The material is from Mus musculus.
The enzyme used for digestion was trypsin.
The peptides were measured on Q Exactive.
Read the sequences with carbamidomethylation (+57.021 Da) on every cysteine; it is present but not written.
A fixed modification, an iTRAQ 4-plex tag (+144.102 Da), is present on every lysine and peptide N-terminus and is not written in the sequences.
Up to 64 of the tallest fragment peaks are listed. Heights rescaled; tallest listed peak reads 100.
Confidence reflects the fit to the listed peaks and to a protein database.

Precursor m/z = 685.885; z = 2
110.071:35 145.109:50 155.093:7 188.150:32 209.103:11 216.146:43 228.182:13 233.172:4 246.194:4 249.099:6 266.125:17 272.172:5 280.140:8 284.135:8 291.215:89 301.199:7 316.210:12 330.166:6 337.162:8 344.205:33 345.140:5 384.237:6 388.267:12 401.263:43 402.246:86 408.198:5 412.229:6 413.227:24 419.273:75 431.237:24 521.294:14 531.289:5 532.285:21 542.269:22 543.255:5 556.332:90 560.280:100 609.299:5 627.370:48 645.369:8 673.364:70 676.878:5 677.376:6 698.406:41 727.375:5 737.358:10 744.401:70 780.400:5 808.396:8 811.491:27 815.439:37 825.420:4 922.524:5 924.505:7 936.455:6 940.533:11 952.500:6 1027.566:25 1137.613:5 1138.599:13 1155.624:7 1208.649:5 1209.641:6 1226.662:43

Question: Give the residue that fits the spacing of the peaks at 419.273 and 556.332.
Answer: That is a gap of 137.059, so it matches histidine (H) (residue mass 137.059).

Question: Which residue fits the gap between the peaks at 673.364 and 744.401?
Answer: The interval measures 71.037 and matches alanine (A), residue mass 71.037.

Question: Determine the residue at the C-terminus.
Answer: K = lysine.

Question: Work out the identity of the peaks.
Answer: y1 +K (291.215), y2 +Q (419.273), y3 +H (556.332), y4 +A (627.370), y5 +A (698.406), y6 +L (811.491), y7 +E (940.533), y8 +S (1027.566), y9 +Q (1155.624), b1 +A (216.146), b2 +Q (344.205), b3 +S (431.237), b4 +E (560.280), b5 +L (673.364), b6 +A (744.401), b7 +A (815.439), b8 +H (952.500), y2-H2O (401.263), y2-NH3 (402.246), y7-H2O (922.524), y9-H2O (1137.613), y9-NH3 (1138.599), b3-H2O (413.227), b4-H2O (542.269), b4-NH3 (543.255), b6-NH3 (727.375), a1 (188.150), a2 (316.210), a4 (532.285), a5 (645.369), a8 (924.505), parent-H2O^2 (676.878), parent-NH3^2 (677.376), int AH (209.103), int HQ (266.125), int AAH (280.140), int SEL (330.166), int AHQ (337.162), int QSE (345.140), int AAHQ (408.198), imm H (110.071), intact tag (145.109)

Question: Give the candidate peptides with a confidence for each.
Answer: AQSELAAHQK (firm)

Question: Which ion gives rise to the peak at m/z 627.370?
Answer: m/z 627.370 represents y4, namely the last 4 residues (AHQK), charge 1+.

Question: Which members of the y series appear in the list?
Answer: y1, y2, y3, y4, y5, y6, y7, y8 and y9.

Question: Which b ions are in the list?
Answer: b1, b2, b3, b4, b5, b6, b7 and b8.

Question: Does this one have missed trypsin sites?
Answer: It has none.